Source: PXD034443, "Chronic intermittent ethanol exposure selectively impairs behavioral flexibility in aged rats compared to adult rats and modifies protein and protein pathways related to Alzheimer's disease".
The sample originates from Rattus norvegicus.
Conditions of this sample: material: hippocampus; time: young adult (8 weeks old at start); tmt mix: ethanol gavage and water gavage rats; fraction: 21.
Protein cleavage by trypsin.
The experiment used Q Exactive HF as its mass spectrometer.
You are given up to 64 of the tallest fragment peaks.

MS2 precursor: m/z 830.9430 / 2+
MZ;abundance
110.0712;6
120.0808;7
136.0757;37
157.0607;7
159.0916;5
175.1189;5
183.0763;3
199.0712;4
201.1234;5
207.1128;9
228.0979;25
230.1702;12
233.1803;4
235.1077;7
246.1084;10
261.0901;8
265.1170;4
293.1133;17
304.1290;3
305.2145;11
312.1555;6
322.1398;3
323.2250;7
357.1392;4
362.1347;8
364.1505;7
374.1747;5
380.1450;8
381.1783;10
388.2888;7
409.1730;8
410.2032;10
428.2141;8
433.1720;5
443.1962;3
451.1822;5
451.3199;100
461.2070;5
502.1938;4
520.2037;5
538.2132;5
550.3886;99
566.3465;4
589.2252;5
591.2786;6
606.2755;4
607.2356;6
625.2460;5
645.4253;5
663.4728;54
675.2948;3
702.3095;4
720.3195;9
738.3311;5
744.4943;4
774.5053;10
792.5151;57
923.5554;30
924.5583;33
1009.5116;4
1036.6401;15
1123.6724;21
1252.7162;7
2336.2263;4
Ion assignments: y1 +K(tmtpro) at 451.3199; y2 +V at 550.3886; y3 +I at 663.4728; y4 +E at 792.5151; y5 +M at 923.5554; y6 +L at 1036.6401; y7 +S at 1123.6724; y8 +E at 1252.7162; b3 +SSA at 246.1084; b4 +Y at 409.1730; b5 +E at 538.2132; b6 +S at 625.2460; b7 +L at 738.3311; y4-18 at 774.5053; b2-18 at 157.0607; b3-18 at 228.0979; b5-18 at 520.2037; b6-18 at 607.2356; b7-18 at 720.3195; a4 at 381.1783; int(SL) at 201.1234; int(AY-28) at 207.1128; int(AY) at 235.1077; int(ME) at 261.0901; int(YE-28) at 265.1170; int(YE) at 293.1133; int(SAY-18) at 304.1290; int(SAY) at 322.1398; int(YES-18) at 362.1347; int(AYE) at 364.1505; int(LME) at 374.1747; int(YES) at 380.1450; int(SAYE) at 451.1822; int(ESLM) at 461.2070; imm. Y at 136.0757; cleaved tag at 305.2145; y5 iso1 at 924.5583
Peptide candidates:
- SSAYESLMEIVK(tmtpro), confident, 99%
Modified residues: a TMTpro tag on K12
Molecular formula: C67[13C]7H122N14[15N]2O24S
Mass error: +0.0 ppm
Share of listed intensity explained: 82%
Bond coverage: 9 of 11
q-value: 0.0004
Protein: Importin subunit beta-1 (Kpnb1, P52296)
Location: 525-536
Order taken from the database: S1-A3